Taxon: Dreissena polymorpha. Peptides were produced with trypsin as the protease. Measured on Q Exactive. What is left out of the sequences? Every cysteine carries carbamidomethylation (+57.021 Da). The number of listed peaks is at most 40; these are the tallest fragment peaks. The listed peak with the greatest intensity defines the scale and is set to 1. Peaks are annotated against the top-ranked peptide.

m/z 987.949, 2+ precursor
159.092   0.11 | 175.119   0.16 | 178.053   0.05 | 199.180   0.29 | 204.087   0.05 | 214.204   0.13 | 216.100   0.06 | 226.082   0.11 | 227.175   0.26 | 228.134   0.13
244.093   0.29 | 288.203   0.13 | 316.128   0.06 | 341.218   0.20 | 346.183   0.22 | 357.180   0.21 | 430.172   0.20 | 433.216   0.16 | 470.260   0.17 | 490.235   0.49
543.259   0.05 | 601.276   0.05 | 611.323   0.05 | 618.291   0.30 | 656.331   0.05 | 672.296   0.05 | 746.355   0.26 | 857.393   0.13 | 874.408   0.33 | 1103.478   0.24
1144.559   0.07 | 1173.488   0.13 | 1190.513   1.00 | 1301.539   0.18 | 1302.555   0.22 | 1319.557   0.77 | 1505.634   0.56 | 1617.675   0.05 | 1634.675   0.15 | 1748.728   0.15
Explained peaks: 159.092 = immonium W | 175.119 = y1 | 199.180 = a2 | 216.100 = NE-CO internal | 226.082 = NE-H2O internal | 227.175 = b2 | 228.134 = LN internal | 244.093 = NE internal | 316.128 = EW internal | 341.218 = b3 | 346.183 = y4 | 430.172 = NEW internal | 433.216 = y5 | 470.260 = b4 | 490.235 = y6 | 543.259 = LNEW internal | 601.276 = y7-NH3 | 618.291 = y7 | 656.331 = b5 | 746.355 = y8 | 857.393 = y9-NH3 | 874.408 = y9 | 1103.478 = y11 | 1173.488 = y12-NH3 | 1190.513 = y12 | 1301.539 = y13-H2O | 1319.557 = y13 | 1505.634 = y14 | 1634.675 = y15 | 1748.728 = y16
Potential peptides:
1. ILNEWESNDQQQGSGGGR: 0.99
Modified residues: none
Molecular formula: C80H123N27O32
Matched intensity: 88%
Backbone bonds with an ion: 13 of 17
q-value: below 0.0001
From protein: Serine/threonine-protein phosphatase 6 regulatory subunit 3 (DPMN_013024, A0A9D4N859)
Order taken from the database: N8-D9